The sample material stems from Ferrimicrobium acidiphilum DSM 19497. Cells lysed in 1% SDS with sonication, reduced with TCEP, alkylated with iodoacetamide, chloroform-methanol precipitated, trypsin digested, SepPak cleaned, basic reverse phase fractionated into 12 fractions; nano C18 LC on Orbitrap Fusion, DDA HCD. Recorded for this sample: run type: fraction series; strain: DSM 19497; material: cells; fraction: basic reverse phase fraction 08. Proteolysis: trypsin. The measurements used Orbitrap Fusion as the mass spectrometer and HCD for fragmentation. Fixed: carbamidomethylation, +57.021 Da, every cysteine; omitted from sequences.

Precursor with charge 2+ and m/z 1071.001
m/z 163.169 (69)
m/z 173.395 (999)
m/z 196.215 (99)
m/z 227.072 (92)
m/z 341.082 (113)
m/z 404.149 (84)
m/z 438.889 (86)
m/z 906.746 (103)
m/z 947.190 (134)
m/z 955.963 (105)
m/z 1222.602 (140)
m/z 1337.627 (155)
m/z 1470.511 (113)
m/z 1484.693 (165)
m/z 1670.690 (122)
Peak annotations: 1484.693 y12; 1337.627 y11; 1222.602 y10; 955.963 y16²⁺
Plausible peptides:
- ETPESLFDIDGLLYDEER | toss-up, 60%
- none of these | toss-up, 40%
Neutral mass: 2139.987 Da